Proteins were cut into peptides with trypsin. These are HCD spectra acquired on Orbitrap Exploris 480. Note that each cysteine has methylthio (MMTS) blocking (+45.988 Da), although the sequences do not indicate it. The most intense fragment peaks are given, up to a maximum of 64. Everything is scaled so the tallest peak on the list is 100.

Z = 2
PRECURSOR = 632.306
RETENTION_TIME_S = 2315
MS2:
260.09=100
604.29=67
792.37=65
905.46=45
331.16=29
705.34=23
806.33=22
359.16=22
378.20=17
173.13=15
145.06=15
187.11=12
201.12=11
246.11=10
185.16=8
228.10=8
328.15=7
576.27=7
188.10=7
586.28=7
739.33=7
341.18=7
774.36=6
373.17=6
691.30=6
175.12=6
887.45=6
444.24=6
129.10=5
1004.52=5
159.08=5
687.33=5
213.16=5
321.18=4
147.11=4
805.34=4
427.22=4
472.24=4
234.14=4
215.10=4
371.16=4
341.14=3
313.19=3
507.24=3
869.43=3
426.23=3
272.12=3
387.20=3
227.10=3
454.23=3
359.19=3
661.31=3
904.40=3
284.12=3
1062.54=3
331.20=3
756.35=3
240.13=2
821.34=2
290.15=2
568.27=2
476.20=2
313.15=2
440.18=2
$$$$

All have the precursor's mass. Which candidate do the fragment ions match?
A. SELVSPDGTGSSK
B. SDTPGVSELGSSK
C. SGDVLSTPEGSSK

SGDVLSTPEGSSK, choice C. b and y ion matches: 4 for A, 4 for B and 14 for C.

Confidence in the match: 99%
Assignments: 129.10 = y1-18, 145.06 = b2, 147.11 = y1, 173.13 = internal LS-28, 185.16 = internal VL-28, 187.11 = internal DV-28, 201.12 = internal LS, 213.16 = internal VL, 215.10 = internal DV, 227.10 = internal PE, 234.14 = y2, 260.09 = b3, 272.12 = internal GDV, 284.12 = internal PEG, 321.18 = y3, 328.15 = internal TPE, 331.16 = a4, 341.14 = b4-18, 359.16 = b4, 371.16 = internal PEGS, 378.20 = y4, 444.24 = a5, 454.23 = b5-18, 472.24 = b5, 507.24 = y5, 586.28 = y6-18, 604.29 = y6, 687.33 = y7-18, 705.34 = y7, 774.36 = y8-18, 792.37 = y8, 887.45 = y9-18, 905.46 = y9, 1004.52 = y10